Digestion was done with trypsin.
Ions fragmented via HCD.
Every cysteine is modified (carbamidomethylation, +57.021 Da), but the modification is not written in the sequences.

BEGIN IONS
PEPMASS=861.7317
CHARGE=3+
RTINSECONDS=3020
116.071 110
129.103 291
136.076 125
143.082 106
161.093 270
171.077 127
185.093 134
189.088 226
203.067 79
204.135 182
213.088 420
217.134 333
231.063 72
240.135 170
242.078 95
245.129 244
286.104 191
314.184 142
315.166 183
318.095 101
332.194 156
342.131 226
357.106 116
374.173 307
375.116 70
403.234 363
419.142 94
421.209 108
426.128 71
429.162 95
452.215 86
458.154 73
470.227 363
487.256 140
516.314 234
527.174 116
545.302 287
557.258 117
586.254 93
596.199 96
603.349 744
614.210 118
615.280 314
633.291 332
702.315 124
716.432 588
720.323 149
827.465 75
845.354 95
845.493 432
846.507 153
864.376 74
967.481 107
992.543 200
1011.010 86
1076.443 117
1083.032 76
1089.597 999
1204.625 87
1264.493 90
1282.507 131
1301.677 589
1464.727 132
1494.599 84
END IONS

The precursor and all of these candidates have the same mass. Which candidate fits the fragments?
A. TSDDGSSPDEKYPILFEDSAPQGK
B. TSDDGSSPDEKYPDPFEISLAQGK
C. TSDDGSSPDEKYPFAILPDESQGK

B
Matched b and y ion counts: 11 for A, 19 for B and 11 for C.

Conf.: high, 99%
Fragment assignments: y2 = 204.135 | y3 = 332.194 | y4 = 403.234 | y5 = 516.314 | y6 = 603.349 | y7 = 716.432 | y9 = 992.543 | y10 = 1089.597 | y10++ = 545.302 | y11 = 1204.625 | y12 = 1301.677 | y13 = 1464.727 | y17++ = 967.481 | y18++ = 1011.010 | y20++ = 1083.032 | b2 = 189.088 | b4 = 419.142 | b12 = 1282.507 | b14 = 1494.599 | y1-H2O = 129.103 | y3-H2O = 314.184 | y3-NH3 = 315.166 | y8-H2O = 827.465 | b2-H2O = 171.077 | b3-H2O = 286.104 | b5-H2O = 458.154 | b12-H2O = 1264.493 | a2 = 161.093 | int SP = 185.093 | int SD = 203.067 | int PD = 213.088 | int PF-CO = 217.134 | int DD = 231.063 | int PF = 245.129 | int SDD = 318.095 | int PDE = 342.131 | int PFE = 374.173 | int SDDG = 375.116 | int EKY = 421.209 | int SPDE = 429.162 | int PDEK = 470.227 | int PFEI = 487.256 | int PDPFE = 586.254 | int PDEKY = 633.291 | immonium Y = 136.076